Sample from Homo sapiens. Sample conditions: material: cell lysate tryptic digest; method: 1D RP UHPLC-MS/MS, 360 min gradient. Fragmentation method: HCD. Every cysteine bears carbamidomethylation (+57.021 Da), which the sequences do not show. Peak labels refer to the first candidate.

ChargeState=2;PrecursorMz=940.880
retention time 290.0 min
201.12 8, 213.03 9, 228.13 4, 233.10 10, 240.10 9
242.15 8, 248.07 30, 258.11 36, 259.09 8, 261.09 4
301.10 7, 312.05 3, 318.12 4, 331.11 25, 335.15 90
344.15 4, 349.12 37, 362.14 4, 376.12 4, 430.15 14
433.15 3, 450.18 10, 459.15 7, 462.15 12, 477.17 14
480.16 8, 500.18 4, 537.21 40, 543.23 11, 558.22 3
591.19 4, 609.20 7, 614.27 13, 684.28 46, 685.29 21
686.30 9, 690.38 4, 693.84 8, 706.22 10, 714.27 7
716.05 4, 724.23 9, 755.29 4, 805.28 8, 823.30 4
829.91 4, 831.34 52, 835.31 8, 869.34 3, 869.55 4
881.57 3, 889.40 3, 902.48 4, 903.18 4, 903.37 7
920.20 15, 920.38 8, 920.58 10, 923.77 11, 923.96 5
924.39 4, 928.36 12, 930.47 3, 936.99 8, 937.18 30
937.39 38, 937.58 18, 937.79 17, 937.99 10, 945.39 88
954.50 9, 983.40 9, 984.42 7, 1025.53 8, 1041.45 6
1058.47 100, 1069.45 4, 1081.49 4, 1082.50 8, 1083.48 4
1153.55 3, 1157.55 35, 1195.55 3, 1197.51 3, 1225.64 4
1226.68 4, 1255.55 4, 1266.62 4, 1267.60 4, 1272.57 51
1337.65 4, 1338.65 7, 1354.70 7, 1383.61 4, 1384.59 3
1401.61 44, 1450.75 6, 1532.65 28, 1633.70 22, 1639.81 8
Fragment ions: 335.15: y2+ +CR | 450.18: y3+ +D | 537.21: y4+ +S | 684.28: y5+ +F | 831.34: y6+ +F | 945.39: y7+ +N | 1058.47: y8+ +L | 1157.55: y9+ +V | 1272.57: y10+ +D | 1401.61: y11+ +E | 1532.65: y12+ +M | 1633.70: y13+ +T | 248.07: b2+ +SC | 349.12: b3+ +T | 480.16: b4+ +M | 609.20: b5+ +E | 724.23: b6+ +D | 823.30: b7+ +V | 318.12: y2-NH3+ | 433.15: y3-NH3+ | 928.36: y7-NH3+ | 1041.45: y8-NH3+ | 1383.61: y11-H2O+ | 1384.59: y11-NH3+ | 331.11: b3-H2O+ | 462.15: b4-H2O+ | 591.19: b5-H2O+ | 706.22: b6-H2O+ | 805.28: b7-H2O+ | 228.13: internal LN | 233.10: internal TM | 261.09: internal ME | 344.15: internal EDV | 362.14: internal TME | 376.12: internal MED | 477.17: internal TMED
Best candidate: SCTMEDVLNFFSDCR [99%]
Modified residues: only the fixed ones; Chemical formula: C77H117N21O28S3; Matched intensity: 61%; Bonds covered: 12 of 14; Order not fixed by the main ion series: S1-C2, C14-R15